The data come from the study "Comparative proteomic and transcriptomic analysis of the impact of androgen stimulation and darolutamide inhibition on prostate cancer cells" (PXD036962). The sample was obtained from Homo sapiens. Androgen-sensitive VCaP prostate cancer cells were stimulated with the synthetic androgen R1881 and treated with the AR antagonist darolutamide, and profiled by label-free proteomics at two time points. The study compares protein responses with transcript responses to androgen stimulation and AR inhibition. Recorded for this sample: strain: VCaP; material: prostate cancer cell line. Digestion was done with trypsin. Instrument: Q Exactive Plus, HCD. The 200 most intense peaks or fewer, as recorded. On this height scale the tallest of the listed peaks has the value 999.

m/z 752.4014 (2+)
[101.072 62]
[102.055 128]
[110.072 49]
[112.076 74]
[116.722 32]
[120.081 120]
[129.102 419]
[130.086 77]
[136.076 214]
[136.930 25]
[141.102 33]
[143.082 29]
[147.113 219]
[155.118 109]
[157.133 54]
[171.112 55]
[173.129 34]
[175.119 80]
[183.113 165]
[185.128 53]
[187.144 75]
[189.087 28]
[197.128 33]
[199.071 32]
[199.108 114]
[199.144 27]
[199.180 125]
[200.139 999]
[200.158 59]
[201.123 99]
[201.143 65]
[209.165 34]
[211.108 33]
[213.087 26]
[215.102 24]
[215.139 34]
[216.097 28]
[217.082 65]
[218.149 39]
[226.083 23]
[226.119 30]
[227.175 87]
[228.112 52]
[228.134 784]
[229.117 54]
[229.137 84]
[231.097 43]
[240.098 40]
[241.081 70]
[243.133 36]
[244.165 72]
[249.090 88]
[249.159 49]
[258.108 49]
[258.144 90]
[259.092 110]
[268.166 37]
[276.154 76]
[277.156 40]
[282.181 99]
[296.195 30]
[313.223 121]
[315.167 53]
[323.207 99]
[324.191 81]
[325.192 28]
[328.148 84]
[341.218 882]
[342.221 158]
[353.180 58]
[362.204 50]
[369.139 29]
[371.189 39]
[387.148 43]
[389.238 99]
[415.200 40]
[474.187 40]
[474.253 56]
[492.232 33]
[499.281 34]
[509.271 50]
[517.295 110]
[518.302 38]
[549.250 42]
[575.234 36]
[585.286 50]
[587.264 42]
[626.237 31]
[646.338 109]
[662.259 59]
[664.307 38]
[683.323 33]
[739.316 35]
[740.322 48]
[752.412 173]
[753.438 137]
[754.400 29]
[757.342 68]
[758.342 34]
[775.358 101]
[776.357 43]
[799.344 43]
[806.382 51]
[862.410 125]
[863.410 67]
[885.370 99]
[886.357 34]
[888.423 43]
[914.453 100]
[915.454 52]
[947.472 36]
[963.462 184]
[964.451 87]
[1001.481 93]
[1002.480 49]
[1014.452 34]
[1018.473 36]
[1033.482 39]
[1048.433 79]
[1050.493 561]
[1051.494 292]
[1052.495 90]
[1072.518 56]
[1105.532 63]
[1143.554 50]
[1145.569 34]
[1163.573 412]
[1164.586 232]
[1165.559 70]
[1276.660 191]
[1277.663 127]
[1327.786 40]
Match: NLLLSTSEEQIEK 99%
Formula: C64H110N16O25 | Precursor mass error: +3.6 ppm | Matched intensity: 65% | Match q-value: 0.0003 | Observed mass: 1502.788 Da | Residues the ladder does not order: N1-L2, S7-E8
Labelled peaks: imm. Q = 101.072, imm. E = 102.055, y1-H2O+ = 129.102, y1-NH3+ = 130.086, y1+ = 147.113, int. LS-CO = 173.129, int. LS-H2O = 183.113, int. ST = 189.087, int. SE-H2O = 199.071, int. LL-CO = 199.180, a2+ = 200.139, int. LS = 201.123, a2+ iso1 = 201.143, b2-NH3+ = 211.108, int. IE-CO = 215.139, int. SE = 217.082, int. LL = 227.175, b2+ = 228.134, b2+ iso1 = 229.137, int. EE-CO = 231.097, int. EQ-H2O = 240.098, int. EE-H2O = 241.081, int. IE = 243.133, int. EQ = 258.108, y2-H2O+ = 258.144, int. EE = 259.092, y2+ = 276.154, a3+ = 313.223, b3-H2O+ = 323.207, b3-NH3+ = 324.191, b3-NH3+ iso1 = 325.192, b3+ = 341.218, b3+ iso1 = 342.221, int. EQI-H2O = 353.180, int. EEQ-H2O = 369.139, int. EQI = 371.189, int. EEQ = 387.148, y3+ = 389.238, y4-H2O+ = 499.281, y4+ = 517.295, y4+ iso1 = 518.302, y5+ = 646.338, y7+ = 862.410, y7+ iso1 = 863.410, y8+ = 963.462, y9+ = 1050.493, y9+ iso1 = 1051.494, y9+ iso2 = 1052.495, y10-H2O+ = 1145.569, y10+ = 1163.573, y10+ iso1 = 1164.586, y11+ = 1276.660, y11+ iso1 = 1277.663